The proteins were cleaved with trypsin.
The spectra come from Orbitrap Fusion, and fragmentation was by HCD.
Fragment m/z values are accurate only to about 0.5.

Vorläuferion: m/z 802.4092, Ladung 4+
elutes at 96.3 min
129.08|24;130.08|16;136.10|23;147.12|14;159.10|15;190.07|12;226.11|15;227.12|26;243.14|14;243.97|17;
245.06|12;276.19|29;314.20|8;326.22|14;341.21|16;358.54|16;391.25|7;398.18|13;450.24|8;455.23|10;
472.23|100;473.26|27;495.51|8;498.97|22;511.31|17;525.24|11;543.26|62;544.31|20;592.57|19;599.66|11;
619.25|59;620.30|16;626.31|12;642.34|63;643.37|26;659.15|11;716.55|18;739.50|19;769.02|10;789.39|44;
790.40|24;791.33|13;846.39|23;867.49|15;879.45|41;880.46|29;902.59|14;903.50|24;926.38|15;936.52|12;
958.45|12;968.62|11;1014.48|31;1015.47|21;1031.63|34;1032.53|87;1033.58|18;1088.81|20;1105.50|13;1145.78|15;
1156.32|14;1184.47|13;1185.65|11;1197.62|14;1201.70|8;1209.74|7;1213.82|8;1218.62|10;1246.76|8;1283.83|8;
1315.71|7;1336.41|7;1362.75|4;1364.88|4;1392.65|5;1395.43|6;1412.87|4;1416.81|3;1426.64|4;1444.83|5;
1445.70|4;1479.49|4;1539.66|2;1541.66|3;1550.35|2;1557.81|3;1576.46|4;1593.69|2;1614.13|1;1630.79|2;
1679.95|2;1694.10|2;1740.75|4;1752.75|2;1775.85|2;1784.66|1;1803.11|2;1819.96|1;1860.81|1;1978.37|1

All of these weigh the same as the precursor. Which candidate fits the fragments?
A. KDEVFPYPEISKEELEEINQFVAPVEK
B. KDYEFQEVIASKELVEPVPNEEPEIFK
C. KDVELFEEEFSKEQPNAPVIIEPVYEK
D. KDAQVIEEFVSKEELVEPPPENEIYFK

A, i.e. KDEVFPYPEISKEELEEINQFVAPVEK. b and y ions with a match: 21 for A, 5 for B, 7 for C and 9 for D.

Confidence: 0.99
Peak identities:
y1	147.12
y2	276.19
y5	543.26
y6	642.34
y7	789.39
y9	1031.63
y26 2+	1539.66
b2	243.97
b5	619.25
b6 2+	358.54
b7	879.45
b9	1105.50
b10	1218.62
b14 2+	846.39
b18 2+	1088.81
b19 2+	1145.78
b20 2+	1209.74
y1-H2O	129.08
y5-H2O	525.24
y9-NH3	1014.48
b2-H2O	226.11
b2-NH3	227.12
y4-NH3 or b4-NH3	455.23
y4 or b4	472.23
b8-H2O or b16-H2O 2+	958.45
imm(Y)	136.10
y5 13C	544.31
b5 13C	620.30
y6 13C	643.37
y7 13C	790.40
b7 13C	880.46
y9-NH3 13C	1015.47